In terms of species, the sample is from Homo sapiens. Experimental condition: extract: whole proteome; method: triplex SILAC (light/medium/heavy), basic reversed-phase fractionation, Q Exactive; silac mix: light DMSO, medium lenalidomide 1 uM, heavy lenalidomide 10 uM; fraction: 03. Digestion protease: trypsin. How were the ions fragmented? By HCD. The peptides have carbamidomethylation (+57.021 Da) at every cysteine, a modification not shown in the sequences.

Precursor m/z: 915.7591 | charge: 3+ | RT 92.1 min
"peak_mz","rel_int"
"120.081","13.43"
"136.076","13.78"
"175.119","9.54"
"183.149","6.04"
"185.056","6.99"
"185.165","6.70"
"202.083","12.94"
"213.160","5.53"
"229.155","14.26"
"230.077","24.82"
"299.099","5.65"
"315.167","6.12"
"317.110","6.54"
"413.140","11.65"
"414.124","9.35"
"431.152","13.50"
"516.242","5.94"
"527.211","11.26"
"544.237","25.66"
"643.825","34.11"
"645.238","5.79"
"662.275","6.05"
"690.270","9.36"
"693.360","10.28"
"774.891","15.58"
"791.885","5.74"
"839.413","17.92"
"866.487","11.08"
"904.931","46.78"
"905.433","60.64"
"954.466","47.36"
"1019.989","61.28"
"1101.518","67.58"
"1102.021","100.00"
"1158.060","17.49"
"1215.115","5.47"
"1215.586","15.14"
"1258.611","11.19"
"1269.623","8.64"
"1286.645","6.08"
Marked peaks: y1 +R 175.119 | y11 1286.645 | y11^2 643.825 | y12^2 +V 693.360 | y13^2 +Y 774.891 | y14^2 +E 839.413 | y15^2 +M 904.931 | y16^2 +V 954.466 | y17^2 +M 1019.989 | y18^2 +Y 1101.518 | y19^2 +L 1158.060 | b2 +DN 230.077 | b3 +S 317.110 | b4 +N 431.152 | b5 +L 544.237 | y11-NH3 1269.623 | b3-H2O 299.099 | b4-H2O 413.140 | b4-NH3 414.124 | b5-NH3 527.211 | b6-NH3 690.270 | a2 202.083 | a5 516.242 | int SNL 315.167 | immonium F 120.081 | immonium Y 136.076 | y15^2+i 905.433 | y18^2+i 1102.021
ID: DNSNLYMVMEYVPGGEMFSHLRR
How sure: firm
Runners-up: none
Modified residues: none; Bond coverage: 12 of 22; Precursor neutral mass: 2744.255 Da; Residues the ladder does not order: D1-N2, P13-R22